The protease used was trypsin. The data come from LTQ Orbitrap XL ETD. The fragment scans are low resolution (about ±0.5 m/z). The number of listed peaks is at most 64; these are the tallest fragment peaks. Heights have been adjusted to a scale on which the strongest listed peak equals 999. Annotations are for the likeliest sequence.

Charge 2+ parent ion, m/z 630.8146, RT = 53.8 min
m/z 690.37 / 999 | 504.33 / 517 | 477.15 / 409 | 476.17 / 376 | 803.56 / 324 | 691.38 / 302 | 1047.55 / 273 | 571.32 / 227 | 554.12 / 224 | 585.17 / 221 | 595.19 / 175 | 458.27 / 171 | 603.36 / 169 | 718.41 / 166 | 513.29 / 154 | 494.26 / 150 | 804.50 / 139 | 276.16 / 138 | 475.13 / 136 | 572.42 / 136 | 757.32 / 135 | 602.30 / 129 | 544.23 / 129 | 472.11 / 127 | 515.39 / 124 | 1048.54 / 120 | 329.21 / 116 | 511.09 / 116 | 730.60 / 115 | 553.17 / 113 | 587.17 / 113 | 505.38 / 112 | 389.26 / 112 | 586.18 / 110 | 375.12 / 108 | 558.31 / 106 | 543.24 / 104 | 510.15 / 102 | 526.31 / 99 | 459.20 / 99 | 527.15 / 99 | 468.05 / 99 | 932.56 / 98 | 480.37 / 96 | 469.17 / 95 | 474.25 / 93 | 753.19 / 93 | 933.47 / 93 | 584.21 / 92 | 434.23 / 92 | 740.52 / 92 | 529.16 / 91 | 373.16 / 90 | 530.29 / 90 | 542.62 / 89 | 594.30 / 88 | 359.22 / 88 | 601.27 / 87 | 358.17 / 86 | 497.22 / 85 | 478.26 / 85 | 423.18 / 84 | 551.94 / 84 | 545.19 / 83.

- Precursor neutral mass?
  1259.615 Da, i.e. (m/z − 1.00728) × 2.

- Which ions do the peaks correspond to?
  {"276.16": "y2 +TR", "389.26": "y3 +L", "504.33": "y4 +D", "690.37": "y5 +W", "803.56": "y6 +L", "932.56": "y7 +E", "1047.55": "y8 +D", "329.21": "b3 +VND", "458.27": "b4 +E", "571.32": "b5 +L", "757.32": "b6 +W", "505.38": "y4 M+1", "691.38": "y5 M+1", "804.50": "y6 M+1", "1048.54": "y8 M+1"}

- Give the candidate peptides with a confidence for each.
  VNDELWDLTR - 0.99

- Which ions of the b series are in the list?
  b3, b4, b5 and b6.

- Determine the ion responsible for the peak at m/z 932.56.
  m/z 932.56: y7, the last 7 residues (ELWDLTR), charge 1+.